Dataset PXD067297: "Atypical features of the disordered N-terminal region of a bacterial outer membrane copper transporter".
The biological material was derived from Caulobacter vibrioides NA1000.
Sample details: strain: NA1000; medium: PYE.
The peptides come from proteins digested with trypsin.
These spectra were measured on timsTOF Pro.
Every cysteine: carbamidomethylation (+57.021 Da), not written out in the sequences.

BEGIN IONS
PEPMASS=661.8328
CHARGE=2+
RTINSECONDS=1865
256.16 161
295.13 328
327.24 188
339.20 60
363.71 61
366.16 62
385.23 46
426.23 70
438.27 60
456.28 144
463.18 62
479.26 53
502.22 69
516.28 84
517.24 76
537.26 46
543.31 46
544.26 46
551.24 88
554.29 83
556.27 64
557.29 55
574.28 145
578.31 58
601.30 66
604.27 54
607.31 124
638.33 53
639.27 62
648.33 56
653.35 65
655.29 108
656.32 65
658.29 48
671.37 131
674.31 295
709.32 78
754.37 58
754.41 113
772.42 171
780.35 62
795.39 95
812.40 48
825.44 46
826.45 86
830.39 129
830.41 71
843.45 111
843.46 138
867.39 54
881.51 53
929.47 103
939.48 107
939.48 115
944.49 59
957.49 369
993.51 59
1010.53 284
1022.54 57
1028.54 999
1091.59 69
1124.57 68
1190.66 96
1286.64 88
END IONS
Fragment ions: 256.16 b3, 295.13 y2, 366.16 y3, 438.27 b5-H2O, 456.28 b5, 463.18 y4-NH3, 543.31 b6, 551.24 y5, 653.35 b8-H2O, 671.37 b8, 709.32 y7, 754.41 b9-H2O, 772.42 b9, 780.35 y8, 825.44 b10-H2O, 843.46 b10, 867.39 y9, 939.48 b11-H2O, 957.49 b11, 1010.53 b12-H2O, 1028.54 b12
Peptide matches:
  VVGVTSAGTANAFE: 0.99
Modifications: none; Molecular formula: C57H91N15O21; Mass error: -0.3 ppm; Explained intensity: 51%; Bond coverage: 9 of 13; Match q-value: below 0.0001; Protein: LPS-assembly protein LptD (lptD, A0A0H3CA88); Location: 402-415; Cleavage: one end was not made by the enzyme; Residues whose order the peaks leave open: V1-G3, V4-T5, F13-E14